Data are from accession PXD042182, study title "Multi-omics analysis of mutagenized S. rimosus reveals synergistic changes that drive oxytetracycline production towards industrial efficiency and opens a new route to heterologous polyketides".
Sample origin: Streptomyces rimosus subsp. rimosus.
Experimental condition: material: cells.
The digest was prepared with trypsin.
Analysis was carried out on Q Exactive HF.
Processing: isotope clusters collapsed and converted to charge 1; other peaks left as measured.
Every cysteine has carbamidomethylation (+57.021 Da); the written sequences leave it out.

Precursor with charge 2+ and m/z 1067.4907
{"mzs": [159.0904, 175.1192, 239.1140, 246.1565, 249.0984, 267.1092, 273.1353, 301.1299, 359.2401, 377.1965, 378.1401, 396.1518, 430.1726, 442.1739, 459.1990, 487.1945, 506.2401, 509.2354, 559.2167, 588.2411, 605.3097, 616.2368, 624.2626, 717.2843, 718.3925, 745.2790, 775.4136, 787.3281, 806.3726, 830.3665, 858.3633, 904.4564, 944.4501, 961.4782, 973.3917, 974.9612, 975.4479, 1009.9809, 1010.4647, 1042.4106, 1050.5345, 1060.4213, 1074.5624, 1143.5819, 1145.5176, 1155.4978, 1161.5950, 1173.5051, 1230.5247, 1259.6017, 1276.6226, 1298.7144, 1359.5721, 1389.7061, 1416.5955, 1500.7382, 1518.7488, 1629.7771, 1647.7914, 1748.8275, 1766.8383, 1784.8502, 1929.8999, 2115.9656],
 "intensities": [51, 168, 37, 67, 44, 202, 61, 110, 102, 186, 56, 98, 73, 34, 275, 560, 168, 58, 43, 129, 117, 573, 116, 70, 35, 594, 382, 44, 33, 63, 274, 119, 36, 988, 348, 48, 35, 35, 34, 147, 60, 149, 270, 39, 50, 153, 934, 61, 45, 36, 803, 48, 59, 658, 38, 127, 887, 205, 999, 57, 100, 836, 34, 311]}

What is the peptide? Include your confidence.
* DAYHEELDSIGEGLVEMAR: confident

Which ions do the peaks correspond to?
175.12: y_1, 246.16: y_2, 377.20: y_3, 506.24: y_4, 605.31: y_5, 718.39: y_6, 775.41: y_7, 904.46: y_8, 961.48: y_9, 1074.56: y_10, 1161.60: y_11, 1276.62: y_12, 1389.71: y_13, 1518.75: y_14, 1647.79: y_15, 1784.85: y_16, 1009.98: y_18 2+, 487.19: b_4, 616.24: b_5, 745.28: b_6, 858.36: b_7, 973.39: b_8, 1060.42: b_9, 1173.51: b_10, 1230.52: b_11, 1359.57: b_12, 1416.60: b_13, 944.45: y_9-NH3, 1143.58: y_11-H2O, 1259.60: y_12-NH3, 1500.74: y_14-H2O, 1629.78: y_15-H2O, 1766.84: y_16-H2O, 1929.90: y_17-H2O, 1042.41: b_9-H2O, 1155.50: b_10-H2O, 459.20: a_4, 588.24: a_5, 717.28: a_6, 830.37: a_7, 1145.52: a_10, 239.11: HE-CO internal, 249.10: HE-H2O internal, 267.11: HE internal, 273.14: YH-CO internal, 301.13: YH internal, 378.14: HEE-H2O internal, 396.15: HEE internal, 430.17: YHE internal, 509.24: HEEL internal, 559.22: YHEE internal

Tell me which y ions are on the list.
y1, y2, y3, y4, y5, y6, y7, y8, y9, y10, y11, y12, y13, y14, y15, y16 and y18.

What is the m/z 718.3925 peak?
The ion at m/z 718.3925 is y_6, corresponding to the last 6 residues (LVEMAR), charge 1+.

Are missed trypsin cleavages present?
No, none.